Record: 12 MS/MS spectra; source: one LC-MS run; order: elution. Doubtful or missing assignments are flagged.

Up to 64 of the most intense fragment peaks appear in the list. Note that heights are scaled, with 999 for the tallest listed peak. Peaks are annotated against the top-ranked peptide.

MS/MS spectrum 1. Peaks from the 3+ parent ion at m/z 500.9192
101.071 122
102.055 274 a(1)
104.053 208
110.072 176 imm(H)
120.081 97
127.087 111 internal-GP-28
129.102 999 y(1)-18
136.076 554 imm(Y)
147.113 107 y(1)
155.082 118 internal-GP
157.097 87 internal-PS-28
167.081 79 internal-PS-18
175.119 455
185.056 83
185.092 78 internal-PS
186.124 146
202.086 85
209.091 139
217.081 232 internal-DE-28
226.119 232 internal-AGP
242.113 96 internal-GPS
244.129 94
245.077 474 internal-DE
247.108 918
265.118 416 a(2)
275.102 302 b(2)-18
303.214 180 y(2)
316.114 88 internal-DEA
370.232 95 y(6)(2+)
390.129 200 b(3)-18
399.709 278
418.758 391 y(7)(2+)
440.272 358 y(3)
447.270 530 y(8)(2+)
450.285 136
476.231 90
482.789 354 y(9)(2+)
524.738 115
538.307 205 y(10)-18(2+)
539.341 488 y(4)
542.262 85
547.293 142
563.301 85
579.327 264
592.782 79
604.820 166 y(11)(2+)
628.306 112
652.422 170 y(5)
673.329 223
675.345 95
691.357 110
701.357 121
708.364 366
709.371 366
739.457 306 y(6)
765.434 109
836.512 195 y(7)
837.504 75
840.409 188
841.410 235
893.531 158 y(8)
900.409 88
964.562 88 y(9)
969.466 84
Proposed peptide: EYDEAGPSIVHRK, 0.99
Formula: C65H101N19O22 | Theoretical neutral mass: 1499.7369 Da | Explained intensity: 59% | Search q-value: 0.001

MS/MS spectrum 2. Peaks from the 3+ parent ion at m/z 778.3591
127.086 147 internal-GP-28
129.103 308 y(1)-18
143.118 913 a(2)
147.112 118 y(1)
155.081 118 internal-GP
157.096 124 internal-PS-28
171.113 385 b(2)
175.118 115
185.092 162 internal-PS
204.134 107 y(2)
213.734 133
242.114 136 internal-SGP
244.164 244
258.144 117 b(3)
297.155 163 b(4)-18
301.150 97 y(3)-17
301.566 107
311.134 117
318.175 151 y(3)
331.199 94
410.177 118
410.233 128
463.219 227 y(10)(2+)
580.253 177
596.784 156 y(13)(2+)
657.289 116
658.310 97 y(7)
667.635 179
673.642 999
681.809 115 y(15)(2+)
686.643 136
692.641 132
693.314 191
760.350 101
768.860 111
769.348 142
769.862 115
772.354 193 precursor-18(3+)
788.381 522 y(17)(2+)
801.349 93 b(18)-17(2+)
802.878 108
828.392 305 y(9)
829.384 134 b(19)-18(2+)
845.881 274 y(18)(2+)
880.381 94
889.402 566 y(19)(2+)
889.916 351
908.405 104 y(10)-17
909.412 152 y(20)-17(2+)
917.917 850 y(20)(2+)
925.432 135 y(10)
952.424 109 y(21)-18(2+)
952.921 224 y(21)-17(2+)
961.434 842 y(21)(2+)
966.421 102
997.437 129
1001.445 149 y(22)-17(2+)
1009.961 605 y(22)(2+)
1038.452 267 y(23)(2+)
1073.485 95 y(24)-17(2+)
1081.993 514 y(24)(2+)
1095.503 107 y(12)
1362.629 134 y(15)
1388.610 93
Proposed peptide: GISGPSGSDGRP[+15.9949]GPP[+15.9949]GPP[+15.9949]GPGGENGK, 0.65 / GISGPSGSDGRP[+15.9949]GPP[+15.9949]GPPGP[+15.9949]GGENGK, 0.05
Localization is not certain.

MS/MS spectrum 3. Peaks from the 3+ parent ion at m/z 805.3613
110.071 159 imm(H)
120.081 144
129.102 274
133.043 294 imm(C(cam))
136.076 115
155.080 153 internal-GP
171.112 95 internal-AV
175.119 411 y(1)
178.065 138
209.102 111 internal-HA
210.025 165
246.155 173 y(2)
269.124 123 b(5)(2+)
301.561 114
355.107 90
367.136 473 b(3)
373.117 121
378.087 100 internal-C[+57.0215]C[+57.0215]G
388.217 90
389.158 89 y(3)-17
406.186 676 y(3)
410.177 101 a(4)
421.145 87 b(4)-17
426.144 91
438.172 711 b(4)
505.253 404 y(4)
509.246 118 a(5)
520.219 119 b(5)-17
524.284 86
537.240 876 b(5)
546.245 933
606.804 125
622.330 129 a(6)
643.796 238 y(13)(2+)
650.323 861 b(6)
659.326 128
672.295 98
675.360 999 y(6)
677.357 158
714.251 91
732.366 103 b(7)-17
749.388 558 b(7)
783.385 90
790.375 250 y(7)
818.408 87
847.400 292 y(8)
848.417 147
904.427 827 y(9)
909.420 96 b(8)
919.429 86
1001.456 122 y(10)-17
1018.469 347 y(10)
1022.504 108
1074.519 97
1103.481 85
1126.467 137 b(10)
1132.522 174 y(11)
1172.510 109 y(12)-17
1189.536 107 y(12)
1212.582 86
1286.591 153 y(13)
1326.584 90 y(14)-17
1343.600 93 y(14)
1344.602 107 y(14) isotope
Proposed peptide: DNHAVLVC[+57.0215]C[+57.0215]GPGNNGGDGLVC[+57.0215]AR at M+2, 0.98
Formula: C95H154N34O34S3 | Theoretical neutral mass: 2411.0529 Da | Explained intensity: 75% | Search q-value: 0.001

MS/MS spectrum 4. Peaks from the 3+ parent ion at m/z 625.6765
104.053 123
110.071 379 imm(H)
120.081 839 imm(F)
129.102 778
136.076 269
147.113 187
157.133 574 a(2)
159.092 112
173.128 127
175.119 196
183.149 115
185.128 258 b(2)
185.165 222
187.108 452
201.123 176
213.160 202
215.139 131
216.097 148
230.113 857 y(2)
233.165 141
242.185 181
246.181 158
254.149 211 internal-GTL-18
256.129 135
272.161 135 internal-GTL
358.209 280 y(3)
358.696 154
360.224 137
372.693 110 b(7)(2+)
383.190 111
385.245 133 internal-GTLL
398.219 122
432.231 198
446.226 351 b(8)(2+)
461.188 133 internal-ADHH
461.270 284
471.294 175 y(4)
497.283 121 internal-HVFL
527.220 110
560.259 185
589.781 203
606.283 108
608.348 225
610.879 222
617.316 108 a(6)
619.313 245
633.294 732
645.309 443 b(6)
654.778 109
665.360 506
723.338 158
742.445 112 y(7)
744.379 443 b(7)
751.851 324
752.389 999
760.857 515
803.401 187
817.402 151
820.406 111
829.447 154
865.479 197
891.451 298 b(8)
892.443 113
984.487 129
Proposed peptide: ALADHHVFLEGTLLKPN, 0.99
Formula: C86H135N23O24 | Theoretical neutral mass: 1874.0050 Da | Explained intensity: 36% | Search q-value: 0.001

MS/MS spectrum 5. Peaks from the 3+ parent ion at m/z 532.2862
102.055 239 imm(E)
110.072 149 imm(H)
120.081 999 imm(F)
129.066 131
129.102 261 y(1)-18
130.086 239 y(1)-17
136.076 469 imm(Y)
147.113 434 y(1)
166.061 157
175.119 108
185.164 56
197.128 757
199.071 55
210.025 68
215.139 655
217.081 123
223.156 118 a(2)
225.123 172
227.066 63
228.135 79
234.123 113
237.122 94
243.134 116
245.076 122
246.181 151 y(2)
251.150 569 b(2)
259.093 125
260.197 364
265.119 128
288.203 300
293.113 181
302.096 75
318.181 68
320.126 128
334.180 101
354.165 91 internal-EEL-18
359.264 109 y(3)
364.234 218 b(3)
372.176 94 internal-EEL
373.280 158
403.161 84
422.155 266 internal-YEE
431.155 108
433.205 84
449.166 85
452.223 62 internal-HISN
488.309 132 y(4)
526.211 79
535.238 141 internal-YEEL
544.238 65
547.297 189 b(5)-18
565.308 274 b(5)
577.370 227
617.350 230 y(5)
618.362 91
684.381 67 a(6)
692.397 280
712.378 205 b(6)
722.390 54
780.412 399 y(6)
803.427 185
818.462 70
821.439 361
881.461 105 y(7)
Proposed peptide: IHISNFTYEELVK at M+2, 0.99
Formula: C74H113N17O22 | Theoretical neutral mass: 1591.8246 Da | Explained intensity: 50% | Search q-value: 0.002

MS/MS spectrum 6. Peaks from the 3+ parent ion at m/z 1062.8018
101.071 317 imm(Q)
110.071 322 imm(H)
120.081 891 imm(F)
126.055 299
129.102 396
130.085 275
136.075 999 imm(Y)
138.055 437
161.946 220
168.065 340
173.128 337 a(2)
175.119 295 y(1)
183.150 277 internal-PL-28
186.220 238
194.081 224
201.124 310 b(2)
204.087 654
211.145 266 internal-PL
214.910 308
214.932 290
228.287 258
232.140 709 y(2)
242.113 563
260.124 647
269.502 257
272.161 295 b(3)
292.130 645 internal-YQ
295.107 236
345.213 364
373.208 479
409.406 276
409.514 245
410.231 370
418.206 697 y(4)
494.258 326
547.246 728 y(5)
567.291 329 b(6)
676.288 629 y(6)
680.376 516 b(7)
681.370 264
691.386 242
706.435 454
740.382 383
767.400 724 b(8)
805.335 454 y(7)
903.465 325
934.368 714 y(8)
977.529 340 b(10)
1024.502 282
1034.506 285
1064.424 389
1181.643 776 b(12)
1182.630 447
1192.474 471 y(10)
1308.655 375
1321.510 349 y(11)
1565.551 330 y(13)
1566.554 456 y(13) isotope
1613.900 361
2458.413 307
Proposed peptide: ISAGTHISPLGFYQFDEEEEEEEEGEGR at M+2, 0.98
Formula: C137H198N34O54 | Theoretical neutral mass: 3183.3793 Da | Explained intensity: 53% | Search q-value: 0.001

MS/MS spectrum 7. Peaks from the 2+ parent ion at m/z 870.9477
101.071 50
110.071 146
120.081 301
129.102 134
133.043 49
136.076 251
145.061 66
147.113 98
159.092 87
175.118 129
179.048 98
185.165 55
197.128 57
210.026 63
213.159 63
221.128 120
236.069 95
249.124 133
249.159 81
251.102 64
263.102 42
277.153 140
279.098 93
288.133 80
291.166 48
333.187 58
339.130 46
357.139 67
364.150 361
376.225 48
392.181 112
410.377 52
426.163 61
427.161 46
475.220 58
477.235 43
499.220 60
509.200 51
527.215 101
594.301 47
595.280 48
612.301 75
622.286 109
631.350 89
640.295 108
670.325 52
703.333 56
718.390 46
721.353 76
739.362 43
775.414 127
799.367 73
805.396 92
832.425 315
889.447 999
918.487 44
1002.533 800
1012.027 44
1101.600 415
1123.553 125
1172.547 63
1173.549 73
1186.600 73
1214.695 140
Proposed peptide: not identified

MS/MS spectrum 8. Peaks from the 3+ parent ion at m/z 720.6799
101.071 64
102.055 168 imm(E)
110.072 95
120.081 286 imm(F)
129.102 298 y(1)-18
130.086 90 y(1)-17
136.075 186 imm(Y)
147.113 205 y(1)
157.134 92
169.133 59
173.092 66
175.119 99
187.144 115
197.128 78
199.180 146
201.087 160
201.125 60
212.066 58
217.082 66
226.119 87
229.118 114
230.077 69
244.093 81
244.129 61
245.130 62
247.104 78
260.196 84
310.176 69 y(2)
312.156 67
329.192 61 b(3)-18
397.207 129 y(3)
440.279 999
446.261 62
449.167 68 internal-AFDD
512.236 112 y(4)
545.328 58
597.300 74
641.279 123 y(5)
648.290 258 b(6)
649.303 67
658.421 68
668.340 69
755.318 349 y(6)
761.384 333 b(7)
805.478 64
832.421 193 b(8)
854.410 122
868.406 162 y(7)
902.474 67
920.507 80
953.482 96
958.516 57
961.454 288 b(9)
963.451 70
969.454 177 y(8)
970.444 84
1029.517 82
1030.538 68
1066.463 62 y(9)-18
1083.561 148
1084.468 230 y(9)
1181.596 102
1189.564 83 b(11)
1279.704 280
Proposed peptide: KAFDDAIAELDTLNEDSYK at M+2, 0.99
Formula: C94H144N22O36 | Theoretical neutral mass: 2157.0114 Da | Explained intensity: 46% | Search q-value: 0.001

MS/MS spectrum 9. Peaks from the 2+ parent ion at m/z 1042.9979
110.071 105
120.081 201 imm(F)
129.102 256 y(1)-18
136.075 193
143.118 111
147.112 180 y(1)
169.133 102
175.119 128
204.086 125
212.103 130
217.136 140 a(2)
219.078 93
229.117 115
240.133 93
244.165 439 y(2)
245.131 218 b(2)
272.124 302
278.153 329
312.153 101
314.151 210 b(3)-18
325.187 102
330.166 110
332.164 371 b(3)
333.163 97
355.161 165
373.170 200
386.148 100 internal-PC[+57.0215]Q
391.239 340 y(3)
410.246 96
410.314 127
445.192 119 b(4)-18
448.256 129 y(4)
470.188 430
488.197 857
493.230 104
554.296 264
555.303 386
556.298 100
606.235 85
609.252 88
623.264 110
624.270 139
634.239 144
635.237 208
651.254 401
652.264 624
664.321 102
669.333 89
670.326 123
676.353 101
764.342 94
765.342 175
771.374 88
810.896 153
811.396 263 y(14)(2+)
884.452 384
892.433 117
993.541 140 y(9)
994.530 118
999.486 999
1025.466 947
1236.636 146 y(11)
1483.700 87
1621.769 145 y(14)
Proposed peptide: LMSMPC[+57.0215]QN[+0.9840]QGFILDGFPK at M+1, 0.60 / LMSMPC[+57.0215]QNQ[+0.9840]GFILDGFPK at M+1, 0.20 / LMSMPC[+57.0215]QNQGFILDGFPK at M+2, 0.10
The 1 Da shift has two readings: isotope or deamidation.

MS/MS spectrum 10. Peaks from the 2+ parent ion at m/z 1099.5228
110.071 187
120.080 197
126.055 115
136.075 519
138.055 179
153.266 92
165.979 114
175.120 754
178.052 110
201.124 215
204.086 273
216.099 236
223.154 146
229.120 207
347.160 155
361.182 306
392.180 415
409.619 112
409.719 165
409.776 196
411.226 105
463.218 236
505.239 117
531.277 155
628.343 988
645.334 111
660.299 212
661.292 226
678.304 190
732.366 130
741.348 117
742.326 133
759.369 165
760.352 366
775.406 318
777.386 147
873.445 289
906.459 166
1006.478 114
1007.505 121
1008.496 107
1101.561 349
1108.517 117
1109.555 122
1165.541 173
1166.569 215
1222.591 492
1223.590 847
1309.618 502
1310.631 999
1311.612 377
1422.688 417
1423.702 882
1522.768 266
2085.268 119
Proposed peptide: unassigned

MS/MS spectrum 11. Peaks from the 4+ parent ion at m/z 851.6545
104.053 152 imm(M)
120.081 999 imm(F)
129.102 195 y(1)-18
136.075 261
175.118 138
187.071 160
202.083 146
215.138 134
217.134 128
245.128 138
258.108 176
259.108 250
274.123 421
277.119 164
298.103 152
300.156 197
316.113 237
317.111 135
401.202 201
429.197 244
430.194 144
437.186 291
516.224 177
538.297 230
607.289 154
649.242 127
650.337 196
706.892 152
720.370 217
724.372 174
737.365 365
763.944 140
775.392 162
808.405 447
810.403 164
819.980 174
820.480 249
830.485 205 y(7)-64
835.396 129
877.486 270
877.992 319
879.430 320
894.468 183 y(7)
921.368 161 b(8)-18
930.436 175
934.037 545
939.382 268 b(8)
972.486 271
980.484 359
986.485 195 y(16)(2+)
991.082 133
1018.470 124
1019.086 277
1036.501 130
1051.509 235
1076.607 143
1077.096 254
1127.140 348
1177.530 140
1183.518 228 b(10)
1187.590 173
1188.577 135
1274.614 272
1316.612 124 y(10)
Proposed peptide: EHLTNDNDPFFVLNSDIIC[+57.0215]DFPFKDM[+15.9949]IK at M+3, 0.30

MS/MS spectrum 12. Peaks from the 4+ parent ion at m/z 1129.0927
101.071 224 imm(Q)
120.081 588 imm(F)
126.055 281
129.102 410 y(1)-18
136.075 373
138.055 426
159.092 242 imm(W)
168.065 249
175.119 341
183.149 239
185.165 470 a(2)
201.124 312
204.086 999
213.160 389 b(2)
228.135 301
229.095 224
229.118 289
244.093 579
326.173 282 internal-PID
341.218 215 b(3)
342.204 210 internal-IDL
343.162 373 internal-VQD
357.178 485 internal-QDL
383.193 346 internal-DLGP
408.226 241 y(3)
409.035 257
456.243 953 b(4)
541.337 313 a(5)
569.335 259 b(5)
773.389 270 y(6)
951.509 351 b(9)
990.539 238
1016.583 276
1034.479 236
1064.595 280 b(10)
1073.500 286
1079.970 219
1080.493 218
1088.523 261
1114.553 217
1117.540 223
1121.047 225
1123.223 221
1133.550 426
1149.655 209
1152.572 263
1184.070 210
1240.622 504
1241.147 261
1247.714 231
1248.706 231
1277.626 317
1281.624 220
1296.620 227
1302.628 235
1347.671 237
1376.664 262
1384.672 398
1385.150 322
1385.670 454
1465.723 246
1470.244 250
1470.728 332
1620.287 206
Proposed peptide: IVQDLGPIDLLVNNAGITNWTGFLDVTKQELDNMHDINFK at M+2, 0.40 / IVQDLGPIDLLVN[+0.9840]NAGITNWTGFLDVTKQELDNMHDINFK at M+1, 0.05 / IVQDLGPIDLLVNN[+0.9840]AGITNWTGFLDVTKQELDNMHDINFK at M+1, 0.05
The 1 Da shift has two readings: isotope or deamidation.

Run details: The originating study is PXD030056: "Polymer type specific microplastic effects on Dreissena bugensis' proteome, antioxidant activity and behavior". The specimen is from Dreissena rostriformis bugensis. The sample: material: digestive gland. Proteins were subjected to digestion with trypsin. Spectra were acquired on Q Exactive HF-X.